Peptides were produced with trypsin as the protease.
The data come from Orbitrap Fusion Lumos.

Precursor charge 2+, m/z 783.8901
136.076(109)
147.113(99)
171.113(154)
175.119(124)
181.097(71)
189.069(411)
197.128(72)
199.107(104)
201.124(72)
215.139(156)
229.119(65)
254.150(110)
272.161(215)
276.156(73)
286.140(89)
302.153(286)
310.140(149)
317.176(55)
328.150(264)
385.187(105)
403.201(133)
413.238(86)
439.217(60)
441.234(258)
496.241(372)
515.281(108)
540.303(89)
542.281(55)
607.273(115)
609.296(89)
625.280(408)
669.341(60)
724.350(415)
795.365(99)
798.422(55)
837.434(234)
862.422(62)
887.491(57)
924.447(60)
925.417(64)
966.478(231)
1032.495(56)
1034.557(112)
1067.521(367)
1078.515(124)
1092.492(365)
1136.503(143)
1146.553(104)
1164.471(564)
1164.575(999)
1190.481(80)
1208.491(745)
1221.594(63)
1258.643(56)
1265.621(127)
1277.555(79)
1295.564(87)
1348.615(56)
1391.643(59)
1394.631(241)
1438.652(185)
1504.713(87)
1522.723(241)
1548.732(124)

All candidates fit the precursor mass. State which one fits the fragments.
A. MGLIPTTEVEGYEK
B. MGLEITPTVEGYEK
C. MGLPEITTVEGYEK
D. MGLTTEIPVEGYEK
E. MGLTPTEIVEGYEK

Answer: E

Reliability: confident
Assignments:
* 136.076 = imm. Y
* 147.113 = y_1
* 171.113 = int GL
* 181.097 = int TP-H2O
* 189.069 = b_2
* 197.128 = int LT-H2O
* 199.107 = int TP
* 201.124 = int VE-CO
* 215.139 = int LT
* 229.119 = int VE
* 254.150 = int GLT-H2O
* 272.161 = int GLT
* 276.156 = y_2
* 286.140 = int VEG
* 302.153 = b_3
* 310.140 = int PTE-H2O
* 328.150 = int PTE
* 385.187 = b_4-H2O
* 403.201 = b_4
* 413.238 = int LTPT
* 439.217 = y_3
* 441.234 = int PTEI
* 496.241 = y_4
* 540.303 = int PTEIV
* 607.273 = y_5-H2O
* 625.280 = y_5
* 669.341 = int PTEIVE
* 724.350 = y_6
* 837.434 = y_7
* 966.478 = y_8
* 1067.521 = y_9
* 1146.553 = y_10-H2O
* 1164.575 = y_10
* 1265.621 = y_11